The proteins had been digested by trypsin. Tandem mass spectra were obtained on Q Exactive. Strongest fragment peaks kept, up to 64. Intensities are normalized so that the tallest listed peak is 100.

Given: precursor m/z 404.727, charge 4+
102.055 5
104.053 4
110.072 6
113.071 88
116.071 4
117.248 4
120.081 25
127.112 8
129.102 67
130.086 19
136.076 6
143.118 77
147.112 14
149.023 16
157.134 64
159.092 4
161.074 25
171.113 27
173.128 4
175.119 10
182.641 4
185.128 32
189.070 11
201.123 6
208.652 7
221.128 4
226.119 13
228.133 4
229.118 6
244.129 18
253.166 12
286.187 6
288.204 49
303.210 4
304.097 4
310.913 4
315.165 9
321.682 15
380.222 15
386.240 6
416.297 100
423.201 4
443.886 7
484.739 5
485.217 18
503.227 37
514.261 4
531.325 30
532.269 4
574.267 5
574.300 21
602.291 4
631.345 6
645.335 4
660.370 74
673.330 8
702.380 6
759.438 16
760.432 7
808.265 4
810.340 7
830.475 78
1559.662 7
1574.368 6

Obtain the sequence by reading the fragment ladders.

The precursor has m/z 404.727 and charge 4+, which gives a neutral mass of 1614.879 Da.

We read the y series from the C-terminus, starting from water plus a proton (19.018):
y1 147.112: +128.094 = K
y2 303.210: +156.098 = R
y3 416.297: +113.087 = L/I
y4 531.325: +115.028 = D
y5 660.370: +129.045 = E
y6 759.438: +99.068 = V
y7 830.475: +71.037 = A
End of the y ladder to MH+: 785.41 = an unassigned stretch

For the b series, read from the N-terminus and start from a proton (1.007):
b2 189.070: +188.063 = possibly G + M, or S + T (order not shown)
b3 304.097: +115.027 = D
b5 503.227: +199.130 = possibly A + K (order not shown)
b6 602.291: +99.064 = V
b7 673.330: +71.039 = A

Joining the ladders at b 673.330 and y 830.475: 113.09 = L/I

What the steps support is [gap 188.063]D[gap 199.130]VALAVEDLRK; they leave the rest open. L stands for leucine or isoleucine, which have the same mass.

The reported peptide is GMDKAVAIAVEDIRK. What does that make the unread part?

The gap of 188.063 is GM, calculated 188.062.
The gap of 199.130 is KA, calculated 199.132.
Its calculated mass is 1614.876 Da, and the precursor gives 1614.879.

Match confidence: near certain, 99%
Peak identities: 102.055: immonium E; 104.053: immonium M; 129.102: y1-H2O; 130.086: y1-NH3; 143.118: internal AV-CO; 147.112: y1; 157.134: internal AI-CO; 161.074: a2; 171.113: internal AV; 185.128: internal AI; 189.070: b2; 201.123: internal VE-CO; 208.652: y3++; 229.118: internal VE; 244.129: internal DK; 286.187: y2-NH3; 303.210: y2; 304.097: b3; 315.165: internal DKA; 321.682: y5-H2O++; 380.222: y6++; 416.297: y3; 485.217: b5-H2O; 503.227: b5; 514.261: internal EDIR; 531.325: y4; 574.300: a6; 602.291: b6; 645.335: a7; 660.370: y5; 673.330: b7; 759.438: y6; 830.475: y7